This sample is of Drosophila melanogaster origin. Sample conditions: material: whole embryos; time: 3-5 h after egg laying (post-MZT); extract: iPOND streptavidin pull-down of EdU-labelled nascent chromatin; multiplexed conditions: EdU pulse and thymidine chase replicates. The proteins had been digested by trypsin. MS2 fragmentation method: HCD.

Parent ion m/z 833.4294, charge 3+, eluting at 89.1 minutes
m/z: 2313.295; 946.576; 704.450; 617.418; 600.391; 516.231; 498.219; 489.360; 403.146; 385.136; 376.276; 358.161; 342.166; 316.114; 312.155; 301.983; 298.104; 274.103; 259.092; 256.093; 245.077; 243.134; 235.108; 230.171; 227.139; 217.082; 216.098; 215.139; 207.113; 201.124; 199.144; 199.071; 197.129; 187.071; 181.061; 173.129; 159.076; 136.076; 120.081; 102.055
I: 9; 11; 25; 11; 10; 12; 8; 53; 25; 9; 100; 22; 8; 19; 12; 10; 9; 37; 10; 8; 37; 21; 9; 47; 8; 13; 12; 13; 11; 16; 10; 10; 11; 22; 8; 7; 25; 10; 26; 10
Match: SADELLSFSSGEESLLESQIK(tmt) - 90%
Monoisotopic mass: 2497.2638 Da | Error: +1.0 ppm | Bonds covered: 9 of 20 | Species: Drosophila melanogaster | Neutral mass: 2497.266 Da | Residues the ladder does not order: S1-A2, L6-L15, L16-E17
Annotation: 376.276 (y1) | 489.360 (y2) | 617.418 (y3) | 704.450 (y4) | 946.576 (y6) | 159.076 (b2) | 274.103 (b3) | 403.146 (b4) | 516.231 (b5) | 600.391 (y3-NH3) | 256.093 (b3-H2O) | 385.136 (b4-H2O) | 498.219 (b5-H2O) | 173.129 (int(LS-CO)) | 187.071 (int(AD)) | 199.071 (int(ES-H2O)) | 201.124 (int(LS)) | 207.113 (int(SF-CO)) | 215.139 (int(EL-CO)) | 216.098 (int(SQ)) | 217.082 (int(ES)) | 235.108 (int(SF)) | 243.134 (int(EL)) | 245.077 (int(DE)) | 259.092 (int(EE)) | 298.104 (int(ADE-H2O)) | 316.114 (int(ADE)) | 358.161 (int(DEL)) | 102.055 (imm E) | 120.081 (imm F) | 230.171 (tag ion)